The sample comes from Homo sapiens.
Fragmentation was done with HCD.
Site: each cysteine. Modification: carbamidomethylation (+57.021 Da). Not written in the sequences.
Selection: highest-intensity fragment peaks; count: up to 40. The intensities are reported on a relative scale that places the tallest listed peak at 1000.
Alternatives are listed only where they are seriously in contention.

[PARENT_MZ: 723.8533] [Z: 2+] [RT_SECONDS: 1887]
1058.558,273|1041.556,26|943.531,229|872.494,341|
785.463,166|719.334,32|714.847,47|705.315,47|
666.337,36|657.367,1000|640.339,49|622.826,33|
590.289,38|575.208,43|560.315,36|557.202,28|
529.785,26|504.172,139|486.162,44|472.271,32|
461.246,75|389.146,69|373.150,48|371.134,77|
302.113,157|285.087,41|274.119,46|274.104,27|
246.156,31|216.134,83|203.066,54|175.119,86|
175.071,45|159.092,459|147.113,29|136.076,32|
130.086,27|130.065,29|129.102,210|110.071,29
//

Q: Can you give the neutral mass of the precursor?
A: 1445.692 Da, obtained as 2 × (m/z − 1.00728).

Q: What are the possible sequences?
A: DSWDASKPVTNAR
Estimated probability: 0.99
Other candidates: none in contention

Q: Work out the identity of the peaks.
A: [(175.12, "y1"), (246.16, "y2"), (461.25, "y4"), (560.32, "y5"), (657.37, "y6"), (785.46, "y7"), (872.49, "y8"), (943.53, "y9"), (472.27, "y9 2+"), (1058.56, "y10"), (529.79, "y10 2+"), (622.83, "y11 2+"), (666.34, "y12 2+"), (203.07, "b2"), (389.15, "b3"), (504.17, "b4"), (575.21, "b5"), (640.34, "y6-NH3"), (371.13, "b3-H2O"), (486.16, "b4-H2O"), (557.20, "b5-H2O"), (175.07, "a2"), (714.85, "parent-H2O 2+"), (216.13, "int. SK"), (274.10, "int. DAS"), (274.12, "int. SW"), (302.11, "int. WD"), (373.15, "int. WDA"), (159.09, "Imm-W")]

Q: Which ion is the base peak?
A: The ion at m/z 657.367 is y6, corresponding to the last 6 residues (PVTNAR), charge 1+.